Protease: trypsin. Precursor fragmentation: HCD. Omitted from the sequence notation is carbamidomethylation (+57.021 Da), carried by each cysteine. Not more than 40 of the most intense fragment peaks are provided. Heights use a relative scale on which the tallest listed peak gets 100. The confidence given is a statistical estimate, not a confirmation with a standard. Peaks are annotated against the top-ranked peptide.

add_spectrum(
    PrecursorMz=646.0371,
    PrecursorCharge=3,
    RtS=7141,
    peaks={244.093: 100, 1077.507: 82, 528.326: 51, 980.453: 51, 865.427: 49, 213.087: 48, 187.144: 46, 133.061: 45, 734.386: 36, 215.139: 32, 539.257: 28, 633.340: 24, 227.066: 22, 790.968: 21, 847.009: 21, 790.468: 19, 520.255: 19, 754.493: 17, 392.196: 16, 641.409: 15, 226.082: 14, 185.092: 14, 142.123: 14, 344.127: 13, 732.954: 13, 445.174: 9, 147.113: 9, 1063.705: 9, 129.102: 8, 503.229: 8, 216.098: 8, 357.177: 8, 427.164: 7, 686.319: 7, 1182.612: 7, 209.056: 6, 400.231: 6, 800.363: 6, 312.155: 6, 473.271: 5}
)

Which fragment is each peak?
147.113: y1+ +K | 528.326: y4+ +PQR | 641.409: y5+ +L | 754.493: y6+ +I | 1063.705: y9+ +PLV | 732.954: y13++ | 790.468: y14++ +D | 847.009: y15++ +L | 244.093: b2+ +DQ | 357.177: b3+ +L | 1182.612: b11+ | 129.102: y1-H2O+ | 226.082: b2-H2O+ | 227.066: b2-NH3+ | 216.098: a2+ | 790.968: y14++ M+1

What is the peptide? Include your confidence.
DQLDSTGRPLVILPQRK [0.99]

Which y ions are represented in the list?
y1, y4, y5, y6, y9, y13, y14 and y15.

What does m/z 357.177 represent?
That peak, m/z 357.177, is b3+: the first 3 residues (DQL), charge 1+.

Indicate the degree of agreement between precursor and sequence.
Theoretical m/z 646.0373; mass error -0.4 ppm.

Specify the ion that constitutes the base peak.
The peak at m/z 244.093 is the ion b2+, which here means the first 2 residues (DQ), charge 1+.